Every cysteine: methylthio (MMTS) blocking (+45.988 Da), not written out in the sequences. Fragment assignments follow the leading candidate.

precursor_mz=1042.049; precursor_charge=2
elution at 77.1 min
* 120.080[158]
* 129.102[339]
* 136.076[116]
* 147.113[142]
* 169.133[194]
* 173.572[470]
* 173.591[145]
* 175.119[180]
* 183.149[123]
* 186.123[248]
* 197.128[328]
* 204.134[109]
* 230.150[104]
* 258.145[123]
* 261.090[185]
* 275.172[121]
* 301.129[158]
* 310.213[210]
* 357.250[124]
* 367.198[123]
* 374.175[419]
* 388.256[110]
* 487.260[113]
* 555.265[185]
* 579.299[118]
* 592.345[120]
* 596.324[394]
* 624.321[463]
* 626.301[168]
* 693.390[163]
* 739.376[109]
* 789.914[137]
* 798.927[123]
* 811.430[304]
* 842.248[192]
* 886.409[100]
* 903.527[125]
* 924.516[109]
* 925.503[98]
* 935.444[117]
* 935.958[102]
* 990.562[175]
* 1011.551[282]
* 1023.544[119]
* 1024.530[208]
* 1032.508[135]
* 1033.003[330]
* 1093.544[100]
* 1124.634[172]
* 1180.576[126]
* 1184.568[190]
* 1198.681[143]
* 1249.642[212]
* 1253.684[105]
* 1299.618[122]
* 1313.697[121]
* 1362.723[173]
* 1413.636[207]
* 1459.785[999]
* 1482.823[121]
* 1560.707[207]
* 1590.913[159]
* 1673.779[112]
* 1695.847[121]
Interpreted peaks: 147.113 is y(1) +K, 275.172 is y(2) +Q, 388.256 is y(3) +L, 592.345 is y(5) +GF, 693.390 is y(6) +T, 903.527 is y(8) +PI, 990.562 is y(9) +S, 1249.642 is y(12) +GSD, 1362.723 is y(13) +L, 1459.785 is y(14) +P, 798.927 is y(15)(2+) +H, 261.090 is b(2) +ME, 374.175 is b(3) +L, 487.260 is b(4) +L, 624.321 is b(5) +H, 1093.544 is b(10), 1180.576 is b(11) +S, 1695.847 is b(16), 129.102 is y(1)-H2O, 258.145 is y(2)-NH3, 789.914 is y(15)-H2O(2+), 596.324 is a(5), 120.080 is imm. F
Likeliest peptide: MELLHPLGSDSPITGFLQK (almost certain, 99%)
Modified residues: none
Calculated monoisotopic mass: 2082.0820 Da
Intensity explained: 42%
Bond coverage: 13 of 18
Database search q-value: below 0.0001
Residues the ladder does not order: M1-E2, G8-D10, P12-I13, G15-F16

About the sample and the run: Source organism: Mus musculus. Sample details: material: lacrimal gland; strain: NOR/LtJ (NOD-derived); health: Sjögren's disease model (dry eye); time: 38 weeks of age; extract: urea lysate, S-Trap tryptic digest. The protein sample was treated with trypsin for digestion. MS instrument: Orbitrap Fusion ETD | fragmentation: HCD.